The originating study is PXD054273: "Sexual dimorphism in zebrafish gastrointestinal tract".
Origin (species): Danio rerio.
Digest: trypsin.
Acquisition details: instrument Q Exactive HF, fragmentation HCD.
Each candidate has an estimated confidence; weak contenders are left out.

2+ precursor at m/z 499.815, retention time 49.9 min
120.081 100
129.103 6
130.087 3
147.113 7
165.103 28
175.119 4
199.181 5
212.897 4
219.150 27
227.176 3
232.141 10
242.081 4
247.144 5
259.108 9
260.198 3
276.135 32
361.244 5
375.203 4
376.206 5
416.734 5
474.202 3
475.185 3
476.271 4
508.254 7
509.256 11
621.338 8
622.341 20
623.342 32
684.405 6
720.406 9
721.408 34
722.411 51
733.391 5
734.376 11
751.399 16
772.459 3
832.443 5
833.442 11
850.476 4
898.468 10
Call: ILEIVGNIK
Confidence: moderate
Other candidates: LLTDKPAIK, very low
Different peptides fit this precursor.
Neutral mass: 997.615 Da
Peak assignments for the first candidate:
129.103 y_1-H2O
130.087 y_1-NH3
147.113 y_1
199.181 a_2
227.176 b_2
260.198 y_2
722.411 b_7-NH3
772.459 y_7